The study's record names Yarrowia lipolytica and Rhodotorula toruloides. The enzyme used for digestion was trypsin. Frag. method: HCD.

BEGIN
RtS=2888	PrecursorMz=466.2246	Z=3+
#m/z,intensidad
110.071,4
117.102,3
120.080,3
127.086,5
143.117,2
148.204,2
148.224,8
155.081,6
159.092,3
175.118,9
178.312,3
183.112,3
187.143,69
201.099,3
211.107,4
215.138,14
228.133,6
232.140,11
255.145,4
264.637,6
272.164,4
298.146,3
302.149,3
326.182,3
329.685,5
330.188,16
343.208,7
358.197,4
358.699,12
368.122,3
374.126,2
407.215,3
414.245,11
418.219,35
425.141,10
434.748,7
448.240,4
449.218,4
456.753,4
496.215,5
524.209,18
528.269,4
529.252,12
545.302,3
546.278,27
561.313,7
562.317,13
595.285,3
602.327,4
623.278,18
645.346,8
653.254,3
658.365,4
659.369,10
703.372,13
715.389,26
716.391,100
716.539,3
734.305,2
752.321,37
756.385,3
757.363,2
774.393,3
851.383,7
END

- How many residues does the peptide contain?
  The peptide is 12 residues long.

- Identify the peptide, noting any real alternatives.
  DDHGVVEVQWGR
Assignment confidence: secure
Not ruled out: none in contention

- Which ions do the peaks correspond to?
  b7: 752.321
y3: 418.219
y4: 546.278
b5: 524.209
b6: 623.278
y4-NH3: 529.252
y2: 232.140
b4: 425.141
y1: 175.118
y5: 645.346
b8: 851.383
a5: 496.215
imm H: 110.071
y4-H2O: 528.269
y3-NH3(2+): 201.099
b3: 368.122
imm W: 159.092
y6-H2O: 756.385
y6: 774.393
a6: 595.285
y6-NH3: 757.363
b7-H2O: 734.305
Further peaks fit a co-eluting peptide: TIGPFAAPR (2+, m/z 465.26): b2 215.138, y3 343.208, y4 414.245, y5 561.313, y6 658.365, y7 715.389